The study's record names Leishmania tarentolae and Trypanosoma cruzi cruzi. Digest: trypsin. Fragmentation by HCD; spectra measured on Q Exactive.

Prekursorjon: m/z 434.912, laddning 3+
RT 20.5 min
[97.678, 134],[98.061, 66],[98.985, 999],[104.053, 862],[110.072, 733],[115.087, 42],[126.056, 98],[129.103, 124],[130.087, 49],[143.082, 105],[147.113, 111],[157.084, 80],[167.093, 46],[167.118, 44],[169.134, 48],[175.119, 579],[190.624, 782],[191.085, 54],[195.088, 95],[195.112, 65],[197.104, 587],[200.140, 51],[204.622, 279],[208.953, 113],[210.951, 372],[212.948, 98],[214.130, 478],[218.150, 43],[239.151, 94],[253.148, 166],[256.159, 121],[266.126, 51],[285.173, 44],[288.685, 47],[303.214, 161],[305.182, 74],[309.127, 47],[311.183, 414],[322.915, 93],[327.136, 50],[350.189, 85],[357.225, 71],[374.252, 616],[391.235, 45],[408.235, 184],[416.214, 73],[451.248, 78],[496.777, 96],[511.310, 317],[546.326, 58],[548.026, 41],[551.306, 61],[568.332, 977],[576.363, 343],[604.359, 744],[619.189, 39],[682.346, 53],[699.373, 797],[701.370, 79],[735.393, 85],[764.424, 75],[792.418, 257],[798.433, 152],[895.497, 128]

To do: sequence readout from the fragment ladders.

Precursor: m/z 434.912; charge: 3+; neutral mass: 1301.714 Da.

Here is the y series, read from the C-terminus and starting from water plus a proton (19.018):
y1 175.119: +156.101 = R
y2 303.214: +128.095 = K
y3 374.252: +71.038 = A
y4 511.310: +137.058 = H
y5 568.332: +57.022 = G
y6 699.373: +131.041 = M
y8 895.497: +196.124 = a gap that may be P + V (this step gives no order)
Interval from the last y ion to the full peptide (MH+): 407.22 = a stretch of undetermined residues

b series read N-terminus first; origin at a proton (1.007):
b2 214.130: +213.123 = a gap that may be G + R, or N + V (this step gives no order)
b3 311.183: +97.053 = P
b4 408.235: +97.052 = P
b6 604.359: +196.124 = a gap that may be P + V (this step gives no order)
b7 735.393: +131.034 = M
b8 792.418: +57.025 = G

These steps get as far as <213.123>PP<196.124>MGHAKR, leaving the gaps open.

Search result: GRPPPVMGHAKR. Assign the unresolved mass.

213.123 Da is GR, whose residues add up to 213.123.
196.124 Da is PV, whose residues add up to 196.121.
Total: 1301.714 Da calculated, 1301.714 Da from the precursor.

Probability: 99%
Assigned peaks: 104.053: imm. M, 110.072: imm. H, 167.093: int GH-28, 167.118: int PP-28, 175.119: y1, 195.088: int GH, 195.112: int PP, 197.104: b2-17, 200.140: int AK, 204.622: b4(2+), 214.130: b2, 253.148: b5(2+), 256.159: y4(2+), 266.126: int GHA, 303.214: y2, 311.183: b3, 350.189: y6(2+), 357.225: y3-17, 374.252: y3, 391.235: int PPPV, 408.235: b4, 496.777: y9(2+), 511.310: y4, 551.306: y5-17, 568.332: y5, 576.363: a6, 604.359: b6, 682.346: y6-17, 699.373: y6, 735.393: b7, 764.424: a8, 792.418: b8, 895.497: y8